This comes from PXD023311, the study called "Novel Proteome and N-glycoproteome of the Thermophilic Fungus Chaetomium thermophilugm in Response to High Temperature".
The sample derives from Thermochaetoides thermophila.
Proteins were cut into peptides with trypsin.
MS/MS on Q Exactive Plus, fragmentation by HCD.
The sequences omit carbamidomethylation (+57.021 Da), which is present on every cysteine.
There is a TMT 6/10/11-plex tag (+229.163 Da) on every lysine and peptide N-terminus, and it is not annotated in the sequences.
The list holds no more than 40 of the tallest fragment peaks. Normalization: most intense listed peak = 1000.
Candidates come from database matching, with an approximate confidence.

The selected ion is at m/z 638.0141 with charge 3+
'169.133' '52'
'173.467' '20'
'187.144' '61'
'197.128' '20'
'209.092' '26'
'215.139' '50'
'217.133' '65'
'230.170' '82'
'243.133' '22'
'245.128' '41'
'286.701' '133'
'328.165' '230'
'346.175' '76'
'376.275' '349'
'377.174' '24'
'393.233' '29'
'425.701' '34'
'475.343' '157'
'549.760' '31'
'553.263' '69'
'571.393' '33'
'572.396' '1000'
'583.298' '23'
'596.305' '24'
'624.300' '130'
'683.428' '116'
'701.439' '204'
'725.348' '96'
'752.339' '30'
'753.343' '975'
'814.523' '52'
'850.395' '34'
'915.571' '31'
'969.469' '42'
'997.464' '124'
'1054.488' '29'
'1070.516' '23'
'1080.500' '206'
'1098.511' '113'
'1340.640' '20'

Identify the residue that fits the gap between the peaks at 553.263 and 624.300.
With a residue mass of 71.037, alanine (A) matches the gap of 71.037.

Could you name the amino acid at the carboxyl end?
Residue: lysine (K).

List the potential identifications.
1. YCAEPFTIEPVK 99%

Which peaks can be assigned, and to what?
y1 = 376.275, y2 = 475.343, y3 = 572.396, y3 2+ = 286.701, y4 = 701.439, y5 = 814.523, y6 = 915.571, b1 = 393.233, b2 = 553.263, b3 = 624.300, b4 = 753.343, b5 = 850.395, b6 = 997.464, b7 = 1098.511, b9 = 1340.640, y4-H2O = 683.428, b7-H2O = 1080.500, a3 = 596.305, a4 = 725.348, a6 = 969.469, a7 = 1070.516, int PV-CO = 169.133, int TI-CO = 187.144, int PV = 197.128, int TI = 215.139, int PF-CO = 217.133, int IE = 243.133, int PF = 245.128, int PFT-H2O = 328.165, int PFT = 346.175, tag ion = 230.170

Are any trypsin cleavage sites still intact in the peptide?
Missed sites: 0.

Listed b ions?
b1, b2, b3, b4, b5, b6, b7 and b9.

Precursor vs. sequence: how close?
The m/z should be 638.0145 in theory, so the error is -0.7 ppm.